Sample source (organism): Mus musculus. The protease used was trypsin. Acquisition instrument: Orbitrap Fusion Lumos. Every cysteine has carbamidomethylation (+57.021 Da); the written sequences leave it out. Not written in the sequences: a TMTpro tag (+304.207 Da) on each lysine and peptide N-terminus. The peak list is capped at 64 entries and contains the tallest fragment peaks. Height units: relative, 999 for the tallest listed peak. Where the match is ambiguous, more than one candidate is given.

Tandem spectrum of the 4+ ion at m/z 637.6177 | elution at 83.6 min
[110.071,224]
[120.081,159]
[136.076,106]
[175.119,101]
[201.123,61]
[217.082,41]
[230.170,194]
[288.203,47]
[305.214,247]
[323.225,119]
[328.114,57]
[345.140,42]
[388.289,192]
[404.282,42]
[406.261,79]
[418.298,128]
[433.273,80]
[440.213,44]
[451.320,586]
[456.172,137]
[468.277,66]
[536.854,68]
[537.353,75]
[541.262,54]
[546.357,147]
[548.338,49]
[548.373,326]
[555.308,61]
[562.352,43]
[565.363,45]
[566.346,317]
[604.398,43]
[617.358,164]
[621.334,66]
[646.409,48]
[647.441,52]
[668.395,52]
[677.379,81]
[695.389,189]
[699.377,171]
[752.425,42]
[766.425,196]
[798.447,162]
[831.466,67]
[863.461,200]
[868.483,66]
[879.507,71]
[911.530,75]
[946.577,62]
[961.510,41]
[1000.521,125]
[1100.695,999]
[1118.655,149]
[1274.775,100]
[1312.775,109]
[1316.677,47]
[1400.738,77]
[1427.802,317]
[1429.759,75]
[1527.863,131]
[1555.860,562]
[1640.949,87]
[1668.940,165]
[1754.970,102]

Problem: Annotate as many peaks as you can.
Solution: y1 = 451.32, y2 = 566.35, y3 = 695.39, y4 = 766.43, y5 = 879.51, b1 = 468.28, b2 = 555.31, b3 = 668.40, b4 = 1100.70, b6 = 1312.78, b7 = 1427.80, b8 = 1555.86, b9 = 1668.94, y2-H2O = 548.34, y3-H2O = 677.38, y10-H2O = 1429.76, a8 = 1527.86, a9 = 1640.95, internal SL = 201.12, internal PN[Deamidated]D = 328.11, internal PN[Deamidated]DQ = 456.17, Y immonium = 136.08, whole tag = 305.21

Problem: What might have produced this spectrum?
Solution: YSLKPN[Deamidated]DQILAEDK [strong, 95%]

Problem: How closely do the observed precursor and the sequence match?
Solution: +0.1 ppm, based on a calculated m/z of 637.6176.